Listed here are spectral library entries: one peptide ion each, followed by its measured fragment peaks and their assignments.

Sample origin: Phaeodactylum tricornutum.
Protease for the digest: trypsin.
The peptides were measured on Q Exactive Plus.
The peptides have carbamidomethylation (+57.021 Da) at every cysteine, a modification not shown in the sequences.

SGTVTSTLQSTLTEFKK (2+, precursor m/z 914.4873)
129.1018   0.87 <y1-H2O>
130.0856   0.15 <y1-NH3>
136.0751   0.35
143.1171   0.11
147.1122   0.34 <y1>
155.0809   0.11
173.1276   0.20 <int(TV-CO)>
175.1180   0.37
183.1118   0.18 <int(TV-H2O)>
187.1432   0.10 <int(TL-CO)>
197.1273   0.10 <int(TL-H2O)>
200.1022   0.24
200.1385   0.10
201.1225   0.38 <int(TV)>
212.1028   0.12
215.1388   0.14 <int(TL)>
218.1130   0.11 <a3>
228.0968   0.97 <b3-H2O>
240.1339   0.13
246.1070   1.00 <b3>
272.1239   0.11
272.1703   0.11
275.2057   0.23 <y2>
276.1685   0.19 <int(FK)>
283.1396   0.10
284.1599   0.16 <int(TVT-H2O)>
299.1696   0.54
302.1708   0.11 <int(TVT)>
317.1821   0.20 <a4>
327.1642   0.60 <b4-H2O>
329.1468   0.18
345.1751   0.17 <b4>
385.2086   0.11
400.2195   0.11
410.2015   0.23
422.2742   0.30 <y3>
428.2127   0.35 <b5-H2O>
446.2227   0.25 <b5>
497.2330   0.20
504.2669   0.34
515.2481   0.15 <b6-H2O>
551.3170   0.20 <y4>
598.2762   0.17
616.2933   0.14 <b7-H2O>
652.3632   0.41 <y5>
711.3672   0.17
729.3698   0.16 <b8-H2O>
742.9056   0.13
765.4509   0.21 <y6>
851.3630   0.21
862.4381   0.13
866.5022   0.20 <y7>
896.4828   0.14
953.5278   0.68 <y8>
1063.5824   0.10 <y9-H2O>
1064.5587   0.36 <y9-NH3>
1081.5889   0.55 <y9>
1194.6741   0.55 <y10>
1295.7183   0.49 <y11>
1329.7003   0.11
1365.7313   0.10 <y12-NH3>
1382.7487   0.84 <y12>
1466.7791   0.12 <y13-NH3>
1483.7930   0.92 <y13>
Probability: 99%

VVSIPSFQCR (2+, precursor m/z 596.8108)
84.0447   0.02 <immonium Q-NH3>
84.0809   0.03
86.0966   0.21 <immonium L/I>
101.0709   0.02 <immonium Q>
102.0549   0.01
110.0710   0.02
112.0867   0.01 <immonium R-NH3>
115.0865   0.02
120.0804   0.05 <immonium F>
129.1018   0.05
130.0859   0.01
136.0750   0.04
143.1173   0.03
147.1120   0.02
155.1169   0.01
157.0963   0.02 <int(PS-CO)>
158.0914   0.02 <y1-NH3>
169.0965   0.01 <int(VS-H2O)>
171.1483   0.50 <a2>
173.1276   0.14 <int(SI-CO)>
175.1181   0.08 <y1>
183.1127   0.01 <int(SI-H2O)>
185.0912   0.03 <int(PS)>
187.1070   0.03 <int(VS)>
187.1435   0.02
197.1279   0.01
199.1432   0.36 <b2>
199.1790   0.01
201.1224   0.09 <int(SI)>
229.1166   0.03
268.1642   0.51 <b3-H2O>
282.1796   0.02
286.1745   0.26 <b3>
314.1499   0.01 <int(PSF-H2O)>
318.1217   0.02 <y2-NH3>
332.1588   0.01 <int(PSF)>
335.1467   0.02 <y2>
349.1852   0.01
353.2531   0.04
371.2630   0.02
381.2473   0.04 <b4-H2O>
397.6824   0.17 <y6^2>
446.1790   0.02 <y3-NH3>
460.2167   0.03 <int(PSFQ)>
463.2047   0.02 <y3>
610.2728   0.05 <y4>
620.2480   0.01 <int(PSFQC)>
697.3052   0.10 <y5>
703.3502   0.02
734.3263   0.02
776.3433   0.03 <y6-H2O>
777.3293   0.09 <y6-NH3>
794.3569   1.00 <y6>
907.4395   0.04 <y7>
963.5023   0.01
976.4658   0.01 <y8-H2O>
994.4723   0.33 <y8>
1093.5386   0.01 <y9>
Probability: 99%